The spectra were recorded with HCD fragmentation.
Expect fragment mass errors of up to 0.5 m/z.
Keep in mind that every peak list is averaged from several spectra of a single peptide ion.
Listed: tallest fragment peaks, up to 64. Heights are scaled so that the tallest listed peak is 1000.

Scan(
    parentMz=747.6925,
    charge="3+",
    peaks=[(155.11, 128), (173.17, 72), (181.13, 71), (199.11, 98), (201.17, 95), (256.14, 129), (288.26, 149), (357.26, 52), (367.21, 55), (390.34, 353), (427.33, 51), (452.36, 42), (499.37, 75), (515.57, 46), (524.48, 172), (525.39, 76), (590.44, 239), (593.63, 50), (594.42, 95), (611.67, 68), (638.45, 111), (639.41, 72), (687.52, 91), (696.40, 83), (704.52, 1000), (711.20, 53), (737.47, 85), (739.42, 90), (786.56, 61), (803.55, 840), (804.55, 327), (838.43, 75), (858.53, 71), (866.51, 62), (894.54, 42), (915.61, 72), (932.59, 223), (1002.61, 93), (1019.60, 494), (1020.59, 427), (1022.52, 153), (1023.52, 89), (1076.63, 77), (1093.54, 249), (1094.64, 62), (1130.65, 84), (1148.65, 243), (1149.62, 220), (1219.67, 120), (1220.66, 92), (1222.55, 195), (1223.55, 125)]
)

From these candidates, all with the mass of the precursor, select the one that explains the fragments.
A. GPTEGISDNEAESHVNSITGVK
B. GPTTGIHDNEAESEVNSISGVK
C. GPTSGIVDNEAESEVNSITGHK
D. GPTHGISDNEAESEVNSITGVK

B - GPTTGIHDNEAESEVNSISGVK.

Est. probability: 0.99
Peak identities:
  155.11 b2
  256.14 b3
  357.26 b4
  390.34 y4
  499.37 a6
  590.44 y6
  687.52 y7-17
  696.40 y20(3+)
  704.52 y7
  786.56 y8-17
  803.55 y8
  804.55 y8 13C
  915.61 y9-17
  932.59 y9
  1002.61 y10-17
  1019.60 y10
  1022.52 b10
  1023.52 b10 13C
  1093.54 b11
  1094.64 b11 13C
  1130.65 y11-18
  1148.65 y11
  1149.62 y11 13C
  1219.67 y12
  1220.66 y12 13C
  1222.55 b12
  1223.55 b12 13C